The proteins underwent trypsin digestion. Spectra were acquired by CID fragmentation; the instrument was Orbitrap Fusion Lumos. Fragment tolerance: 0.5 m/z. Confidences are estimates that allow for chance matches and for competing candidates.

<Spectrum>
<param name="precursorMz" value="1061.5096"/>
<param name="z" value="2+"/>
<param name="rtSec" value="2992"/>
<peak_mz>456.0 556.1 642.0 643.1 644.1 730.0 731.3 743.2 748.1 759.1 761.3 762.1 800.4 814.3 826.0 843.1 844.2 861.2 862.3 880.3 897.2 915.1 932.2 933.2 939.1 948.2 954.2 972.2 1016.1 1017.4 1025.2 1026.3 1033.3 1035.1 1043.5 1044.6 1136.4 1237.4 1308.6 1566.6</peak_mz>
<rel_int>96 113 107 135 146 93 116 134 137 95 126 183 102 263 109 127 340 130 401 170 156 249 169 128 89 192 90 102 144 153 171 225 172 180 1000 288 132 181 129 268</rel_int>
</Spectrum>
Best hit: INTNIGNSATTSSIDEEVEK, probability 90%
Modifications: none
Error: -1.3 ppm
Explained intensity: 32%
Backbone bonds with an ion: 9 of 19
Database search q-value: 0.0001
Precursor neutral mass: 2121.005 Da
Residues whose order the peaks leave open: I1-T3, N4-I5, G6-S8, D15-K20
Annotation: 748.1 [y6], 861.2 [y7], 948.2 [y8], 1035.1 [y9], 1136.4 [y10], 1237.4 [y11], 1308.6 [y12], 1566.6 [y15], 897.2 [y17 2+], 556.1 [b5], 814.3 [b8], 843.1 [y7-H2O], 844.2 [y7-NH3]